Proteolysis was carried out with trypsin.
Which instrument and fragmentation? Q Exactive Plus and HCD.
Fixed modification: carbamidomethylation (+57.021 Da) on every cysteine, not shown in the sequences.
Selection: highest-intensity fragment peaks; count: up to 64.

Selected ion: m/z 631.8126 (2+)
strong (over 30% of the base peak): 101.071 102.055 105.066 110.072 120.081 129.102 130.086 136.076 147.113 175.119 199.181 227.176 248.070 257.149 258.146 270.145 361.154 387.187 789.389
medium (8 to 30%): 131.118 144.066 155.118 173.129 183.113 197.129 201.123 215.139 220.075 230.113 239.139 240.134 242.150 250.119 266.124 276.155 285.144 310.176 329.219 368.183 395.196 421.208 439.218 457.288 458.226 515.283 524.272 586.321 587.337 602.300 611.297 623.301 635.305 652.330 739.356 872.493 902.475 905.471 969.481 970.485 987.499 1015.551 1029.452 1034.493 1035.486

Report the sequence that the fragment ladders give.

The precursor, m/z 631.8126 with charge state 2+, has neutral mass 1261.611 Da.

For the y series, read from the C-terminus and start from water plus a proton (19.018):
y1 147.113: +128.095 = K
y2 276.155: +129.042 = E
y4 524.272: +248.117 = a gap that could be F + T
y5 652.330: +128.058 = Q
y6 789.389: +137.059 = H
y7 902.475: +113.086 = L/I
y8 1015.551: +113.076 = L/I
Taking the last y ion from MH+ leaves 247.07 = a gap that could be C(+57.02) + S

Reading from the N-terminal end, the b series starts at a proton (1.007):
b2 248.070: +247.063 = a gap that could be C(+57.02) + S
b3 361.154: +113.084 = L/I
b5 611.297: +250.143 = a gap that could be H + L/I
b6 739.356: +128.059 = Q

So far the sequence reads <gap 247.063>LLHQ<gap 248.117>EK, with masses in place of the unread parts. Read L as L or I.

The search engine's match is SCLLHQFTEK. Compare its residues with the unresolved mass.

SC[Carbamidomethyl] accounts for the 247.063 gap (calc. 247.063).
FT accounts for the 248.117 gap (calc. 248.116).
The whole peptide comes to 1261.613 Da, against 1261.611 measured.

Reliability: 99%
Peak labels: 101.071 = immonium Q | 102.055 = immonium E | 110.072 = immonium H | 120.081 = immonium F | 129.102 = y1-H2O | 130.086 = y1-NH3 | 147.113 = y1 | 220.075 = a2 | 248.070 = b2 | 258.146 = y2-H2O | 276.155 = y2 | 361.154 = b3 | 395.196 = y6++ | 524.272 = y4 | 611.297 = b5 | 623.301 = prec-NH3++ | 635.305 = y5-NH3 | 652.330 = y5 | 739.356 = b6 | 789.389 = y6 | 902.475 = y7 | 1015.551 = y8